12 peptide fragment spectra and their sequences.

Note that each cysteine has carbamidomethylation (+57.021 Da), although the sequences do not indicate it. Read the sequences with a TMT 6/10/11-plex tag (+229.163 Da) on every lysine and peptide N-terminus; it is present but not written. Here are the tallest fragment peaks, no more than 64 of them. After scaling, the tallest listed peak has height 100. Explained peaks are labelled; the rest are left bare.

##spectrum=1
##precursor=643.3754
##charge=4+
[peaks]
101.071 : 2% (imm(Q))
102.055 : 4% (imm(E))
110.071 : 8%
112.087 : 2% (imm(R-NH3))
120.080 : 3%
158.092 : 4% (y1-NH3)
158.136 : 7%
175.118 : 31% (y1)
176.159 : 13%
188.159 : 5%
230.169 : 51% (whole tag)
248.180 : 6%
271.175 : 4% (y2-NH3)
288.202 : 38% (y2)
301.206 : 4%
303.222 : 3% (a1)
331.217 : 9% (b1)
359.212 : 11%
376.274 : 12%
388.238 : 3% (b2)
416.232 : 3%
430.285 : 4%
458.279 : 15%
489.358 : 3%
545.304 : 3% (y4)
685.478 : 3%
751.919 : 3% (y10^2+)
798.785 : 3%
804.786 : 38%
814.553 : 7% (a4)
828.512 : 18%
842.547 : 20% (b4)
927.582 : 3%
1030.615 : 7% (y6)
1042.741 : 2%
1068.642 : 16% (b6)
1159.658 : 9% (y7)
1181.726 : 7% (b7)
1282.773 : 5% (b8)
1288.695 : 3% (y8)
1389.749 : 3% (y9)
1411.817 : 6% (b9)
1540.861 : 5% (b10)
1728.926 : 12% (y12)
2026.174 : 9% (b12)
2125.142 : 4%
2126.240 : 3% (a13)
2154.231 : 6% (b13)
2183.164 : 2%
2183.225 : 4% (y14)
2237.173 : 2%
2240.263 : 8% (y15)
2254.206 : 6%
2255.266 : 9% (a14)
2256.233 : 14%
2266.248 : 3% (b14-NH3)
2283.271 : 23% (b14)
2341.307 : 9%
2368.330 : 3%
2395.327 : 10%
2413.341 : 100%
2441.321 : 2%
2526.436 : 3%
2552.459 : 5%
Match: TGPKPELTEEQKQEIR, probability 99%

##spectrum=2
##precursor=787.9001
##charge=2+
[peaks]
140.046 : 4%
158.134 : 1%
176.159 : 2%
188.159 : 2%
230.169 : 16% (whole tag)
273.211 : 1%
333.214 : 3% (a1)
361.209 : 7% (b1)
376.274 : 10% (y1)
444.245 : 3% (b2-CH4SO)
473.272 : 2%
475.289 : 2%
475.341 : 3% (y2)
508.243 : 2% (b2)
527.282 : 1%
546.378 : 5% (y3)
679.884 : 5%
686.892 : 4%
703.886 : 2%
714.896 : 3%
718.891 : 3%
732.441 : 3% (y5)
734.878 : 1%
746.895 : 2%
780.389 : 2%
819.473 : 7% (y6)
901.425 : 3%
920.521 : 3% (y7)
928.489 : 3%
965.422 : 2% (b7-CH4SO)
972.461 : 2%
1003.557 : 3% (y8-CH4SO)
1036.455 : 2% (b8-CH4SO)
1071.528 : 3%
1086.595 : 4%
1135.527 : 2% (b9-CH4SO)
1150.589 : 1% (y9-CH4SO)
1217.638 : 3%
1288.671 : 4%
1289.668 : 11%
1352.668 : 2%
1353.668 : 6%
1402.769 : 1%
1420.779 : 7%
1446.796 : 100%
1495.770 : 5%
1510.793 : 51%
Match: MM(+15.99)M(+15.99)TSGEAVK, probability 85%

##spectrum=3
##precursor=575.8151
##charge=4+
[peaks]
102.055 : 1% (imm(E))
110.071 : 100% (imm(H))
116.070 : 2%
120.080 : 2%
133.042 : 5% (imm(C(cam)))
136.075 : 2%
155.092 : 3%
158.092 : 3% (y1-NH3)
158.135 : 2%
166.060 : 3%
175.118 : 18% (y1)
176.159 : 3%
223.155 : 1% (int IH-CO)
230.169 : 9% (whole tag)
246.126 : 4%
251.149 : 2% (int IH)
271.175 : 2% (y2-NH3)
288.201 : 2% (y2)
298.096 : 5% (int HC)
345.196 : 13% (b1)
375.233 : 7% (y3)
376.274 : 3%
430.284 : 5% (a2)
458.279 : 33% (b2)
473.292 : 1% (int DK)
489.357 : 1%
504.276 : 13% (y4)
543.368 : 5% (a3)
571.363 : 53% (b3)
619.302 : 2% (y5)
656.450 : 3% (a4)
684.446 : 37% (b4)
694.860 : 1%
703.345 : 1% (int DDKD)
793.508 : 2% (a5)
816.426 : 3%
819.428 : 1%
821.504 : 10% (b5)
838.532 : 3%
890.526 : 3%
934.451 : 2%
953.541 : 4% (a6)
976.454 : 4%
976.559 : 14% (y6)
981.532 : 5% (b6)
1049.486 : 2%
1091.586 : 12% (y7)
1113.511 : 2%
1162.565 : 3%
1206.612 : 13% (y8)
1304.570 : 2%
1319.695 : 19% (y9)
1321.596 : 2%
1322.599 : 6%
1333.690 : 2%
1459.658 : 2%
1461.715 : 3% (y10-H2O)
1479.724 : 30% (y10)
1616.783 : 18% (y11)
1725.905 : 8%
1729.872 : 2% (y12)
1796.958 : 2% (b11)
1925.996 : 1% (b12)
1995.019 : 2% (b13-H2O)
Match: DIIIHCLDDKDESIR, probability 99%

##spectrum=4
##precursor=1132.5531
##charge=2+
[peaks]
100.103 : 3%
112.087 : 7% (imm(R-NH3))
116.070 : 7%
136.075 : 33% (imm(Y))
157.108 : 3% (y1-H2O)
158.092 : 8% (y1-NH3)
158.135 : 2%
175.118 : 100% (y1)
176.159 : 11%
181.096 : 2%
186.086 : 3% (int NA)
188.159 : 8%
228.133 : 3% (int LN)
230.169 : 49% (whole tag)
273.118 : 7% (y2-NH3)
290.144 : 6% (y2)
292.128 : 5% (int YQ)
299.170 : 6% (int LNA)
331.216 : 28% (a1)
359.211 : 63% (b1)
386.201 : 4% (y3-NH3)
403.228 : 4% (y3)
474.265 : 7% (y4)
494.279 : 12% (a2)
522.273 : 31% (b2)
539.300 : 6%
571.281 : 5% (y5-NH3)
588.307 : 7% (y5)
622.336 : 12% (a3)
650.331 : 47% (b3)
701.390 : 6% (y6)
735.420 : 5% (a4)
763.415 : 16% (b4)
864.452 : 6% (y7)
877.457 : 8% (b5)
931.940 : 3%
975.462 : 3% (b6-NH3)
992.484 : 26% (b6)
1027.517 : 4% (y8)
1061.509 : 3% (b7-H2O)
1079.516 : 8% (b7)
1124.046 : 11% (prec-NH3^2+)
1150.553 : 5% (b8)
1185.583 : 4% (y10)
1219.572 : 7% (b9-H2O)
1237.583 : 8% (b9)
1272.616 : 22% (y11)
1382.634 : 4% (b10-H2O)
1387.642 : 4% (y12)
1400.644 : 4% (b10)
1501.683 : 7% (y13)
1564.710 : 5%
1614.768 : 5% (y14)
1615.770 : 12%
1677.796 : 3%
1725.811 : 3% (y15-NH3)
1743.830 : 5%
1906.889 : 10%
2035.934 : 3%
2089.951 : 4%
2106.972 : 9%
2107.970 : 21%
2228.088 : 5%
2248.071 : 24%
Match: EYQLNDSASYYLNALDR, probability 99%

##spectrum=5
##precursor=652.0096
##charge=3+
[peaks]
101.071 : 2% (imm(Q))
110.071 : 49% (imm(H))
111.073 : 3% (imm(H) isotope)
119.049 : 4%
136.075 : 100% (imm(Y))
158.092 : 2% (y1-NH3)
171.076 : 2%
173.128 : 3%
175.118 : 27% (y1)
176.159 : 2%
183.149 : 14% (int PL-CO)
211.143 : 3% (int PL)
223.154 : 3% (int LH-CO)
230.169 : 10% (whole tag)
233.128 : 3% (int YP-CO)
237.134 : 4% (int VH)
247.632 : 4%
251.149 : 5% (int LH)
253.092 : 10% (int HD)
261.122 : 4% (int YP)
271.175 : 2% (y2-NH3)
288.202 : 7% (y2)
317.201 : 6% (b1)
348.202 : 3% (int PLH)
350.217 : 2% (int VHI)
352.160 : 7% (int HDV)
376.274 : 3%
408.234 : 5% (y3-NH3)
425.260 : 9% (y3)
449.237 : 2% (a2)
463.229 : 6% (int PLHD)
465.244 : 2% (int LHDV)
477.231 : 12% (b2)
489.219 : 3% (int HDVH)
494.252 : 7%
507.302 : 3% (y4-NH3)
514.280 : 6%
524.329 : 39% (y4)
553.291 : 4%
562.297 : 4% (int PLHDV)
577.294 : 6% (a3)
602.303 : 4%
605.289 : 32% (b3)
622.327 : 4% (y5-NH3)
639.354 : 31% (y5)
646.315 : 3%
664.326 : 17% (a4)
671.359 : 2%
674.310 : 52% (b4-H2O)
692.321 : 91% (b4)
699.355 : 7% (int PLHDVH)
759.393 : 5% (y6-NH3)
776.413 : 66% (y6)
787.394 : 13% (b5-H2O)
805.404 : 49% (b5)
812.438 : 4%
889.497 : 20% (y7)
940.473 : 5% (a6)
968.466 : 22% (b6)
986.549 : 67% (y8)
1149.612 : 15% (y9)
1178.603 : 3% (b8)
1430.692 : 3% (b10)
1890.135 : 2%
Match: SCQSIYPLHDVHIR, probability 99%

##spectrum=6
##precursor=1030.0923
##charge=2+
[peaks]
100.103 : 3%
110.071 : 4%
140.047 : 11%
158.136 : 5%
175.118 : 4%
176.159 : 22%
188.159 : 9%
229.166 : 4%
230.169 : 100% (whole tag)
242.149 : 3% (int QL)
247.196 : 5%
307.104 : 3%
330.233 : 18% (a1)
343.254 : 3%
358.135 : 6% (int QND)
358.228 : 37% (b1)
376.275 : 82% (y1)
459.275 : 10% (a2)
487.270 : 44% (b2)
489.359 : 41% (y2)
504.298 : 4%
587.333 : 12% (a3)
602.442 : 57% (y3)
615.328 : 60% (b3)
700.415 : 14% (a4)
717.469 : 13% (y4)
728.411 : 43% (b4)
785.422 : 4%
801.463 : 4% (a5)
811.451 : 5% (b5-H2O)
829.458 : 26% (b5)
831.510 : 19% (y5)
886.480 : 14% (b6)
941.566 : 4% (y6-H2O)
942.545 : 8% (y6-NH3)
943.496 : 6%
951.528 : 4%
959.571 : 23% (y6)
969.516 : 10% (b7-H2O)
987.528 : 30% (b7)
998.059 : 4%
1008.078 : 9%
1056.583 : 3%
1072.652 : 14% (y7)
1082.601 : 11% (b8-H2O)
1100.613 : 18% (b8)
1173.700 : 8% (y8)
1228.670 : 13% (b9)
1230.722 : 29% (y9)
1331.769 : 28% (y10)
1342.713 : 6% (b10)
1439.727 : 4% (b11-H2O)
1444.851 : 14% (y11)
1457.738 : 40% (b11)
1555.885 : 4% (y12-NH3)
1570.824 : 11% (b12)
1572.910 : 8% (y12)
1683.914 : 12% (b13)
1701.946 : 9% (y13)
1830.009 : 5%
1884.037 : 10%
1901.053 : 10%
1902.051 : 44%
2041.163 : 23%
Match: QEQLTGTIQNDILK, probability 99%

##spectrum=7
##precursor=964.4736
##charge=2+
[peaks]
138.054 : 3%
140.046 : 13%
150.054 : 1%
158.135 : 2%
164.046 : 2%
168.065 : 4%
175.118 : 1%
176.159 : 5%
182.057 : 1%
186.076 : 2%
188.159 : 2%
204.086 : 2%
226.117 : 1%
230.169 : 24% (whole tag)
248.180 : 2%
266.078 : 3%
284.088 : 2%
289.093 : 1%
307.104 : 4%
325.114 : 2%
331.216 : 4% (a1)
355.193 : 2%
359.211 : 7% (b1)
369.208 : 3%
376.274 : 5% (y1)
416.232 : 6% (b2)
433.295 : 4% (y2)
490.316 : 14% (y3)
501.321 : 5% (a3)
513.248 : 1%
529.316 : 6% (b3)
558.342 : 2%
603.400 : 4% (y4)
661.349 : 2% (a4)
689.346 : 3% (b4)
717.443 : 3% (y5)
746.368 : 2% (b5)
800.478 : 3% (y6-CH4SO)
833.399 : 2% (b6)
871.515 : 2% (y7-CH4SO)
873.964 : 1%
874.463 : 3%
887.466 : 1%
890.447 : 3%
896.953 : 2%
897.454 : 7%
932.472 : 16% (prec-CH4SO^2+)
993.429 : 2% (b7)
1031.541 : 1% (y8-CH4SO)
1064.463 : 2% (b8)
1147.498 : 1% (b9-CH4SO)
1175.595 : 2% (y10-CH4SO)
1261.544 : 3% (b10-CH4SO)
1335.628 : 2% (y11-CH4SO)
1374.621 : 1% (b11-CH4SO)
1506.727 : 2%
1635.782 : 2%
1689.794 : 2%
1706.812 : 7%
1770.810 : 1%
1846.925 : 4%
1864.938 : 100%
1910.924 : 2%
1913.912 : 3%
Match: EGICGSCAM(+15.99)NIGGK, probability 99%

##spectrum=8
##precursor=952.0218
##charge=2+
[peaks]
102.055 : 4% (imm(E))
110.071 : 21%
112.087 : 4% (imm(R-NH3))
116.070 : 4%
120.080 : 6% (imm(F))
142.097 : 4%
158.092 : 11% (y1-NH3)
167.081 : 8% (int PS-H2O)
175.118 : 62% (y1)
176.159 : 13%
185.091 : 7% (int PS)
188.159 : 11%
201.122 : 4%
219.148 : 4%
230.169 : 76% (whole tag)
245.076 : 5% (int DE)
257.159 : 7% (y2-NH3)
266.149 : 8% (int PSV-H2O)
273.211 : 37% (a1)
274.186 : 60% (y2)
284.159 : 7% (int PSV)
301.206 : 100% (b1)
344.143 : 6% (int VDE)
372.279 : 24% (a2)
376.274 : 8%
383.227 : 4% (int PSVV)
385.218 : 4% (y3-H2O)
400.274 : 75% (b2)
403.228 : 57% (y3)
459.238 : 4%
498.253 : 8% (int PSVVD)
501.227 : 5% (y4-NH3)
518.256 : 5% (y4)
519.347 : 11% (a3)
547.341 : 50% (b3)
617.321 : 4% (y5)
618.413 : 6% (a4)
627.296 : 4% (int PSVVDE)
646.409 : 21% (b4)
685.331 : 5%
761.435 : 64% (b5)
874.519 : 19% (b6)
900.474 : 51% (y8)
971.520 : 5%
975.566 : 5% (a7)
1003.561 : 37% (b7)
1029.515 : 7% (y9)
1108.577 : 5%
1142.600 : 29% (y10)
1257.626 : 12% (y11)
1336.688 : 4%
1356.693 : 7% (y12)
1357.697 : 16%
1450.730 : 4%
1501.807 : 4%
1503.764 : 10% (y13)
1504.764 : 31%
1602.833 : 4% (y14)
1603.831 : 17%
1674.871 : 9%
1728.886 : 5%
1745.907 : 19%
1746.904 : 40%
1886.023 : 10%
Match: AVFVDLEPSVVDEVR, probability 99%

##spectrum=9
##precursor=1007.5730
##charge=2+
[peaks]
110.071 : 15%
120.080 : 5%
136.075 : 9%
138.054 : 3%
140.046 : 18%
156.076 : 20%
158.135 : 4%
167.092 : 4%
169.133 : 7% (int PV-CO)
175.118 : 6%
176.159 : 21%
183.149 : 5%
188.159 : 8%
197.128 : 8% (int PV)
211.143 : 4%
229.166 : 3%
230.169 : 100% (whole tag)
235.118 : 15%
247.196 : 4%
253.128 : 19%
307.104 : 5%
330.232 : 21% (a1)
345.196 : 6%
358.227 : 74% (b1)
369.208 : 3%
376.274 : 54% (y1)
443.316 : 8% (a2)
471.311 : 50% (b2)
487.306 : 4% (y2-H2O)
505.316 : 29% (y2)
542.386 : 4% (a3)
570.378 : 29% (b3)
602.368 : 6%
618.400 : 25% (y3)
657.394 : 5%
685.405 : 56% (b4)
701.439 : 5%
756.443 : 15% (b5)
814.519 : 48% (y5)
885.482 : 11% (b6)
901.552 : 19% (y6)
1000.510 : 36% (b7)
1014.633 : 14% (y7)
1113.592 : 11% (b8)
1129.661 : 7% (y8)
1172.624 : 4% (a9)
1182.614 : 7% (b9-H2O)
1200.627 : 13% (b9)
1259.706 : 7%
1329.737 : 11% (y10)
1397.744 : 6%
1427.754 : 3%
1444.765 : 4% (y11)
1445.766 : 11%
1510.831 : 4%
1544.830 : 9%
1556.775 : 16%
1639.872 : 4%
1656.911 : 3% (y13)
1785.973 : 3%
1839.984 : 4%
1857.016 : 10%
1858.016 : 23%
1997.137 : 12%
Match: QLVDAEDLSPVIEK, probability 99%

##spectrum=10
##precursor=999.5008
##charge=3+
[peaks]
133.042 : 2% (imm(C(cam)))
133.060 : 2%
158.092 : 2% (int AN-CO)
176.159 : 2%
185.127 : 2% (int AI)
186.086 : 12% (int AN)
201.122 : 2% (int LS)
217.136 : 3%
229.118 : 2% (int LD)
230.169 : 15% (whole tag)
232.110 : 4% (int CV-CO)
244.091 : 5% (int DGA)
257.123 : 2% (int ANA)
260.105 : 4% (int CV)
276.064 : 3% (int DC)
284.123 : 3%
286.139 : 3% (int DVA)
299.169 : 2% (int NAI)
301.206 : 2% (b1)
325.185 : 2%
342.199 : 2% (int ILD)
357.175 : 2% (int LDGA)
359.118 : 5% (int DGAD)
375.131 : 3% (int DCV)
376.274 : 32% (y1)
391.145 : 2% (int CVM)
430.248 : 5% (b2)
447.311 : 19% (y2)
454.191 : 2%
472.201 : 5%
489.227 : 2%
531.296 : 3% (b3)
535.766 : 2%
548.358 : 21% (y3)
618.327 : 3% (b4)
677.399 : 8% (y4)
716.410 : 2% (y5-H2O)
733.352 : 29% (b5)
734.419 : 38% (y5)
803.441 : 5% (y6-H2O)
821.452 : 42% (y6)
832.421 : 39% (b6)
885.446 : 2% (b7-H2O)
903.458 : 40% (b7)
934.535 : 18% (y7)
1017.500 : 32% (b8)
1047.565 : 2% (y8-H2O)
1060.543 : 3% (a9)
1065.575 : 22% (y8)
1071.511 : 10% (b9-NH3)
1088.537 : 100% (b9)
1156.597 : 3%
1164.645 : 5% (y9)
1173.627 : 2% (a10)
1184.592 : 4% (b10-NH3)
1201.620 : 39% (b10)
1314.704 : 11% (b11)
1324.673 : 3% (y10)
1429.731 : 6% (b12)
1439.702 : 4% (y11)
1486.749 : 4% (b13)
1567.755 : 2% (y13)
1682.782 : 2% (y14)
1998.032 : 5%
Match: AETSDVANAILDGADCVMLSGETAK, probability 99%

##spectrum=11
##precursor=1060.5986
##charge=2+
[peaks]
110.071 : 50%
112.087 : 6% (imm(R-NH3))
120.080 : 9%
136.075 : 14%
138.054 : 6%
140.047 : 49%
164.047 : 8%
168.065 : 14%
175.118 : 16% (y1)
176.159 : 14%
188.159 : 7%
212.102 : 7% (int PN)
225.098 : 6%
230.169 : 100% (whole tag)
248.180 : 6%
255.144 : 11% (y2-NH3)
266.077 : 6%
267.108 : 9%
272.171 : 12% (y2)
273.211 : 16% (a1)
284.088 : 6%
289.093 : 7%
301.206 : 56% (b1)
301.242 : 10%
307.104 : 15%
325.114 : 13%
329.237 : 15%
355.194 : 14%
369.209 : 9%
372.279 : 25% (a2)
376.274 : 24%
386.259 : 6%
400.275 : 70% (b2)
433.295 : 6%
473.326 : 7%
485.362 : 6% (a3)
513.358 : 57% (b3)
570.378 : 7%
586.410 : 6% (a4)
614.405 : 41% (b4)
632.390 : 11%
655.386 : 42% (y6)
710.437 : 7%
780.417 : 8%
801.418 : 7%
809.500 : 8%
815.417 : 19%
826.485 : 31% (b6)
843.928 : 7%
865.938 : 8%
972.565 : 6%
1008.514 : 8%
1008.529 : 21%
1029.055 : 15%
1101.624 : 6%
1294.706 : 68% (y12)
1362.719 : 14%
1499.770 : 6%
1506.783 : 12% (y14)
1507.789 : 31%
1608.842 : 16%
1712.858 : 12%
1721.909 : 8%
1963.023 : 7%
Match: AVITPDPNLSIDQVGVPR, probability 90%

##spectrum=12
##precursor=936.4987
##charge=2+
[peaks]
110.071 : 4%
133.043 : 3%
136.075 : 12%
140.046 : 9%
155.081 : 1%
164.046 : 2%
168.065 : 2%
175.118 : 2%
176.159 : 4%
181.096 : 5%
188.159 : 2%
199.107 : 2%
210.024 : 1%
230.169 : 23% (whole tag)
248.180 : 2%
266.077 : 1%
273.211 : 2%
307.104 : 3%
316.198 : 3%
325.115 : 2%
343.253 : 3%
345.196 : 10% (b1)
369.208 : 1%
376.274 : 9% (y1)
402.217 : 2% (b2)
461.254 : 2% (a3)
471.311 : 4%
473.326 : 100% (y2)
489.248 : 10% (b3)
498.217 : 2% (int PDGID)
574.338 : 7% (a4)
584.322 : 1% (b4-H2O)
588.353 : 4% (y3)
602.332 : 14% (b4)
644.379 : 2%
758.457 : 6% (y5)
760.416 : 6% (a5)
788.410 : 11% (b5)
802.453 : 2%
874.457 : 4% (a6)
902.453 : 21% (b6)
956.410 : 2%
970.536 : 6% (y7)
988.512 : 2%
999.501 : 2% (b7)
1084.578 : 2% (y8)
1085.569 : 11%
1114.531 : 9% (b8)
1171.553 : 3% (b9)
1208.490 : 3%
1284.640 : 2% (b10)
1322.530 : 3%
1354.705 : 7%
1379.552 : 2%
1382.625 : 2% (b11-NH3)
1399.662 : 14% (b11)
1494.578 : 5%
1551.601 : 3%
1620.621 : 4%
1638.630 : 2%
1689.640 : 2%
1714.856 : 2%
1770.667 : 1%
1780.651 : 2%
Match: DGSLWNPDGIDPK, probability 99%

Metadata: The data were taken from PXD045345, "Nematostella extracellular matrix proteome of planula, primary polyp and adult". Origin (species): Nematostella vectensis. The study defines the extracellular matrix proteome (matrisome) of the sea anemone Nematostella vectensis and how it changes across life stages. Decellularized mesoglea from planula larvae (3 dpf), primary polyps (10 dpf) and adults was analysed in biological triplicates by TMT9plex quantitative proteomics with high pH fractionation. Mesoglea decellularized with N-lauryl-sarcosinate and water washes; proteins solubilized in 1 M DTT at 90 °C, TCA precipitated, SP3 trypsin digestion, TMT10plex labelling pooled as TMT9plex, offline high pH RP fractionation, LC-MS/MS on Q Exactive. The digestion used trypsin. What were the spectra measured on? Q Exactive.